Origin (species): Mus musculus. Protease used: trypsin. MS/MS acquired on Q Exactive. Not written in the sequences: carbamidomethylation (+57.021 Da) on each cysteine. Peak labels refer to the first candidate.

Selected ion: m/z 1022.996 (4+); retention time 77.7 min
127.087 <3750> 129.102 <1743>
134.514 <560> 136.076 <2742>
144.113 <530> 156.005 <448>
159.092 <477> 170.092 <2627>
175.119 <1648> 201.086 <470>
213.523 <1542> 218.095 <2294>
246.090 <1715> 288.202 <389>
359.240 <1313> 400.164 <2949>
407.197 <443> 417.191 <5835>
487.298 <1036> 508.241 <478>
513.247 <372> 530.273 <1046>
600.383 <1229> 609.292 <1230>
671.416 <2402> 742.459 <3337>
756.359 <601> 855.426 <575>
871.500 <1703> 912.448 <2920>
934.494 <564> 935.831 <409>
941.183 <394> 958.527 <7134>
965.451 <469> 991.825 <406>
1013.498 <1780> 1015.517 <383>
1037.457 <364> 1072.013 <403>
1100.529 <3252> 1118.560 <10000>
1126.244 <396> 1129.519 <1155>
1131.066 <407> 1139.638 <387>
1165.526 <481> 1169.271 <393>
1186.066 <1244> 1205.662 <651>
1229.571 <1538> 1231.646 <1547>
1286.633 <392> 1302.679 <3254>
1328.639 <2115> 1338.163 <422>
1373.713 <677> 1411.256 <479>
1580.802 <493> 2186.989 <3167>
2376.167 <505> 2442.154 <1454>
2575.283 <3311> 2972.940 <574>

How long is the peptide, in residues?
38 residues.

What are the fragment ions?
175.119 → y1 +R
288.202 → y2 +I
359.240 → y3 +A
487.298 → y4 +Q
600.383 → y5 +L
671.416 → y6 +A
742.459 → y7 +A
871.500 → y8 +E
958.527 → y9 +S
1118.560 → y10 +C
1231.646 → y11 +L
1302.679 → y12 +A
1373.713 → y13 +A
1131.066 → y22++
2575.283 → y25 +ANE
1015.517 → y29+++
246.090 → b2 +NM
417.191 → b3 +K(carb)
530.273 → b4 +L
965.451 → b17++
400.164 → b3-NH3
513.247 → b4-NH3
218.095 → a2
201.086 → int(EA)

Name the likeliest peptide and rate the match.
NMK(carb)LADDVDLEQVANETHGHVGADLAALCSEAALQAIR
ID confidence: probable, 90%
Other possibilities: none close